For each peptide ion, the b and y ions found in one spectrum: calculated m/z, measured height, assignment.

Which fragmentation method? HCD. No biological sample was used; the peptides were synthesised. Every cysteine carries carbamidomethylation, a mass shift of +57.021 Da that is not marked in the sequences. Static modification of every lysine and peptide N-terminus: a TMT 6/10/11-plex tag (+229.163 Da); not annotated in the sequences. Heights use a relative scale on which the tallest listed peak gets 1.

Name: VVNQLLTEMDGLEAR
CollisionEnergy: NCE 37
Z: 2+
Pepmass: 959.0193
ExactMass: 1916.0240
               mass  Relative intensity                 ion
===========================================================
          1742.9196                0.02                 b14
          1671.8824                0.02                 b13
          1588.7999                0.14                 y14
          1542.8398                0.01                 b12
          1489.7316                0.12                 y13
          1429.7559                0.03                 b11
          1375.6886                0.05                 y12
          1372.7344                0.09                 b10
          1247.6300                0.09                 y11
          1134.5459                0.13                 y10
          1126.6670                0.07                  b8
          1021.4619                0.13                  y9
           997.6243                0.08                  b7
           920.4142                0.05                  y8
           896.5767                0.19                  b6
           791.3716                0.12                  y7
           783.4926                0.27                  b5
           670.4086                0.32                  b4
           660.3311                0.04                  y6
           545.3042                1.00                  y5
           542.3500                0.18                  b3
           488.2827                0.02                  y4
           428.3070                0.25                  b2
           375.1987                0.03                  y3
           329.2386                0.61                  b1
           246.1561                0.38                  y2
           175.1190                0.23                  y1
//

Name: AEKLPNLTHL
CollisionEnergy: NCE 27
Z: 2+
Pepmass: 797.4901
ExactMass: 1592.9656
               mass  Relative intensity                 ion
===========================================================
          1325.8193                0.16                  b8
          1224.7716                0.08                  b7
          1164.7302                0.03                  y8
          1111.6876                0.04                  b6
           900.5919                0.20                  b4
           807.4723                0.05                  y7
           787.5078                0.07                  b3
           731.9427                1.00                b9++
           694.3882                0.16                  y6
           663.4133                0.43                b8++
           647.3900                0.02                y9++
           612.8895                0.20                b7++
           556.3474                0.05                b6++
           483.2926                0.04                  y4
           430.2499                0.05                  b2
           370.2085                0.15                  y3
           301.2073                0.04                  b1
           269.1608                0.47                  y2
//

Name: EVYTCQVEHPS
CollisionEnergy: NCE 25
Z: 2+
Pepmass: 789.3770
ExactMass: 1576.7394
               mass  Relative intensity                 ion
===========================================================
          1375.6514                0.06                  b9
          1238.5924                0.37                  b8
          1120.4728                0.03                  y9
          1109.5498                0.10                  b7
          1010.4814                0.06                  b6
           882.4229                0.03                  b5
           736.8557                0.10               b10++
           722.3922                0.05                  b4
           688.3293                1.00                b9++
           621.3445                0.03                  b3
           469.2041                0.05                  y4
           458.2812                0.03                  b2
           359.2128                0.04                  b1
           340.1616                0.14                  y3
           203.1026                0.16                  y2
//

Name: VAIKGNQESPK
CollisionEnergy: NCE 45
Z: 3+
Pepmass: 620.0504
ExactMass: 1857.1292
               mass  Relative intensity                 ion
===========================================================
           988.5261                0.15                  y7
           870.6177                0.05                  b4
           765.4562                0.09               y10++
           693.4113                0.05                b9++
           689.4031                0.14                  y4
           673.3956                0.08                y8++
           649.8953                0.15                b8++
           585.3740                0.10                b7++
           560.3605                0.31                  y3
           521.3447                0.19                b6++
           513.3598                0.30                  b3
           473.3285                1.00                  y2
           464.3232                0.05                b5++
           435.8125                0.12                b4++
           400.2757                0.75                  b2
           376.2757                0.50                  y1
           329.2386                0.56                  b1
           237.1679                0.03                y2++
//

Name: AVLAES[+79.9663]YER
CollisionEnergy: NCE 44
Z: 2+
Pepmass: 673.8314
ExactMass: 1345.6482
               mass  Relative intensity                 ion
===========================================================
           713.4395                0.09                  b5
           584.3969                0.37                  b4
           513.3598                0.59                  b3
           467.2249                0.08                  y3
           400.2757                0.71                  b2
           304.1616                0.08                  y2
           301.2073                0.72                  b1
           175.1190                1.00                  y1
//

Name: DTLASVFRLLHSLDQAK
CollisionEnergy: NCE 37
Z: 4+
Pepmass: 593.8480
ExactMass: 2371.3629
               mass  Relative intensity                 ion
===========================================================
          1345.8041                0.01                 b10
           963.5349                0.03                  b7
           907.5280                0.01               y14++
           899.5067                0.10               b14++
           890.5145                0.07                  y6
           872.0094                0.02               y13++
           841.9932                0.01               b13++
           828.4933                0.02               y12++
           816.4664                0.05                  b6
           803.4824                0.07                  y5
           785.4512                0.10               b12++
           778.9592                0.01               y11++
           741.9351                0.23               b11++
           717.3980                0.11                  b5
           690.3984                0.36                  y4
           673.4057                1.00               b10++
           642.6931                0.01              b15+++
           630.3660                0.10                  b4
           616.8636                0.32                b9++
           600.0069                0.11              b14+++
           575.3714                0.29                  y3
           560.3217                0.29                b8++
           559.3289                0.18                  b3
           552.6647                0.01              y12+++
           523.9698                0.11              b12+++
           514.2903                0.01                y7++
           494.9592                0.09              b11+++
           447.3128                0.47                  y2
           446.2448                0.12                  b2
           376.2757                0.41                  y1
           345.1971                0.06                  b1
//

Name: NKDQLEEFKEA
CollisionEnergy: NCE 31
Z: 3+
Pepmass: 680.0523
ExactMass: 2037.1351
               mass  Relative intensity                 ion
===========================================================
           658.3665                0.33                b7++
           593.8452                0.33                b6++
           529.3240                0.17                b5++
           472.7819                0.17                b4++
           408.7526                1.00                b3++
//